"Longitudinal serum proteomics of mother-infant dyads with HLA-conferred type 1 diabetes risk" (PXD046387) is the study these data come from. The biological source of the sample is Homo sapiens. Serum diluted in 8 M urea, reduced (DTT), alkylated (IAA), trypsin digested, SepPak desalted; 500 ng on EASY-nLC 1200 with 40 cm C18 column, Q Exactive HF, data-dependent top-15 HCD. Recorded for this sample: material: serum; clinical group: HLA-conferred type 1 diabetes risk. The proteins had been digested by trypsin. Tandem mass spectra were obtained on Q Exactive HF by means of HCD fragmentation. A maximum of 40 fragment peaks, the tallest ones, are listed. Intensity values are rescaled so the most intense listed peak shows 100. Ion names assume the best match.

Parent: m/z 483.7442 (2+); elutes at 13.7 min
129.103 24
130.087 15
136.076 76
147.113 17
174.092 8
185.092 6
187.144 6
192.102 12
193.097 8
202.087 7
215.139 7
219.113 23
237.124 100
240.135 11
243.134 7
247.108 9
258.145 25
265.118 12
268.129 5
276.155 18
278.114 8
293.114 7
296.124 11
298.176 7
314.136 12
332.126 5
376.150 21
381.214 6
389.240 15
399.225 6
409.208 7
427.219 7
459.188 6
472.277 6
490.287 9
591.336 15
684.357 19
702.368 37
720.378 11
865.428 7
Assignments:
147.113 y1 +K
276.155 y2 +E
389.240 y3 +L
490.287 y4 +T
591.336 y5 +T
376.150 b3 +VEM[+15.9949]
129.103 y1-H2O
130.087 y1-NH3
258.145 y2-H2O
472.277 y4-H2O
459.188 b4-H2O
First choice: VEM[+15.9949]TTLEK (prob. 85%); VM[+15.9949]ETTLEK (prob. 10%)
Modified residues: oxidation on M3 | Theoretical neutral mass: 965.4739 Da | Matched intensity: 27% | Cleavages seen: 5 of 7 | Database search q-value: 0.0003 | Protein: Hypoxia up-regulated protein 1 (HYOU1, Q9Y4L1) | Residues: 852-859 | Species: Homo sapiens | Termini: one end was not made by the enzyme | Residues whose order the peaks leave open: V1-M3